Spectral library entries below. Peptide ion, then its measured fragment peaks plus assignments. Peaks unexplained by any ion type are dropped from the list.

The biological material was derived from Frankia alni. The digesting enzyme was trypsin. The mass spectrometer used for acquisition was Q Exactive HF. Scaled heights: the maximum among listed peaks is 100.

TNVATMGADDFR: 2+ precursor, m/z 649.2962
> 120.081 8 (imm. F)
> 129.066 6 (int GA)
> 143.118 3 (int VA-CO)
> 171.113 4 (int VA)
> 175.119 10 (y1)
> 188.103 2 (a2)
> 199.071 2 (b2-NH3)
> 216.098 100 (b2)
> 287.170 3 (a3)
> 297.156 2 (b3-H2O)
> 298.137 2 (b3-NH3)
> 315.166 26 (b3)
> 322.187 44 (y2)
> 386.203 4 (b4)
> 437.214 8 (y3)
> 469.242 3 (b5-H2O)
> 483.209 3 (y9-H2O^2+)
> 680.298 35 (y6)
> 811.339 24 (y7)
> 912.388 45 (y8)
> 965.416 8 (y9-H2O)
> 983.425 52 (y9)
> 1082.500 16 (y10)
Assignment confidence: 99%

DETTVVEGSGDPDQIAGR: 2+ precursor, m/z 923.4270
> 232.141 4 (y2)
> 245.076 16 (b2)
> 303.175 17 (y3)
> 328.113 8 (b3-H2O)
> 346.125 7 (b3)
> 429.162 51 (b4-H2O)
> 528.231 41 (b5-H2O)
> 544.319 21 (y5)
> 546.237 18 (b5)
> 627.298 7 (b6-H2O)
> 645.296 8 (b6)
> 756.401 100 (y7)
> 871.430 5 (y8)
> 928.446 22 (y9)
> 1015.471 16 (y10)
> 1072.506 73 (y11)
> 1183.517 7 (y12-H2O)
> 1201.545 73 (y12)
> 1300.612 70 (y13)
> 1399.663 14 (y14)
Assignment confidence: 99%

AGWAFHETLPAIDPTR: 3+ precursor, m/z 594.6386
> 159.092 44 (imm. W)
> 175.119 28 (y1)
> 282.180 4 (int LPA)
> 373.219 100 (y3)
> 385.214 46 (y7^2+)
> 397.206 12 (int PAID)
> 488.247 26 (y4)
> 601.330 30 (y5)
> 672.370 30 (y6)
> 769.420 64 (y7)
> 799.353 11 (b7)
> 900.395 24 (b8)
> 995.467 14 (b9-H2O)
> 1013.484 20 (b9)
Assignment confidence: 99%

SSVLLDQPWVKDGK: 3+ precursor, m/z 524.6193
> 129.102 26 (y1-H2O)
> 130.087 8 (y1-NH3)
> 147.077 35 (a2)
> 147.112 13 (y1)
> 157.061 11 (b2-H2O)
> 159.092 3 (imm. W)
> 175.072 35 (b2)
> 185.165 47 (int VL-CO)
> 186.124 3 (y2-H2O)
> 187.107 9 (y2-NH3)
> 199.180 37 (int LL-CO)
> 201.124 8 (int LD-CO)
> 204.134 40 (y2)
> 213.160 30 (int VL)
> 227.175 20 (int LL)
> 229.117 12 (int LD)
> 244.093 19 (int DQ)
> 246.144 8 (a3)
> 256.129 68 (b3-H2O)
> 274.139 29 (b3)
> 284.139 9 (int PW)
> 319.161 14 (y3)
> 342.204 14 (int LLD)
> 357.177 13 (int LDQ)
> 359.229 9 (a4)
> 369.213 2 (b4-H2O)
> 383.209 9 (int PWV)
> 387.222 6 (b4)
> 415.232 21 (y7^2+)
> 429.245 6 (y4-H2O)
> 447.258 24 (y4)
> 470.258 22 (y8-H2O^2+)
> 470.749 29 (y8-NH3^2+)
> 479.258 3 (y8^2+)
> 511.303 3 (int PWVK)
> 536.774 14 (y9^2+)
> 546.327 15 (y5)
> 593.316 38 (y10^2+)
> 626.328 12 (int PWVKD)
> 649.861 26 (y11^2+)
> 699.392 3 (y12^2+)
> 732.402 16 (y6)
> 811.441 7 (y7-H2O)
> 829.456 100 (y7)
> 940.485 14 (y8-NH3)
> 957.510 3 (y8)
> 1072.539 28 (y9)
> 1185.616 9 (y10)
Assignment confidence: 99%